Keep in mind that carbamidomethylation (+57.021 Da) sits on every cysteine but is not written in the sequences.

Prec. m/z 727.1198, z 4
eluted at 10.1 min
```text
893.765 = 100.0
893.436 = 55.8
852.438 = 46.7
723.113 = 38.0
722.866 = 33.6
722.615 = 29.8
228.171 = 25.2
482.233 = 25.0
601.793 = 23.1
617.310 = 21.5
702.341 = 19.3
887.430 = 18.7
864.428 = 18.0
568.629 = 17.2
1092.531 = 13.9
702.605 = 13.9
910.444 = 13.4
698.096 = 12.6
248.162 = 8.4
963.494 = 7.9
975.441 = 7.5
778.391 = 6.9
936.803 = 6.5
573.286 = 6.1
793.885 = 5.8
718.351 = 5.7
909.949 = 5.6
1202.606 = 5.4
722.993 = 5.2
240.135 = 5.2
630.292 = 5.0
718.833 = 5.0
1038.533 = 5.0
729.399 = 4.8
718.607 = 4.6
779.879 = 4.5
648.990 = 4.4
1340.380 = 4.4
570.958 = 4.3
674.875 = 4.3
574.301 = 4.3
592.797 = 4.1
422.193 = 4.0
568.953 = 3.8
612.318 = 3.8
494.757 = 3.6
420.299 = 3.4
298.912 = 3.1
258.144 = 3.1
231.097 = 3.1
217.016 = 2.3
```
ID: VKTEDEKEKDPEEKKEVTEEEKTK
Confidence: probable
Other possibilities: n/a
Modified residues: none; Error: +1.7 ppm; Neutral mass: 2904.450 Da
Ions assigned: {"y22+++ 13C": 893.765, "y22+++": 893.436, "y14++": 852.438, "precursor-NH3++++ 13C": 723.113, "precursor-NH3++++": 722.866, "precursor-H2O++++": 722.615, "b2": 228.171, "b10++": 601.793, "y5-NH3": 617.310, "b6": 702.341, "y7": 864.428, "y14+++": 568.629, "y9": 1092.531, "y2": 248.162, "y8": 963.494, "y19+++": 778.391, "b5": 573.286, "y15++": 909.949, "b10": 1202.606, "int. EK-H2O": 240.135, "y17++": 1038.533, "y11++": 674.875, "b10-H2O++": 592.797, "int. EK": 258.144, "int. TE": 231.097}

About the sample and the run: Sample: Homo sapiens. Peptides were produced with trypsin as the protease. Fragmented by HCD.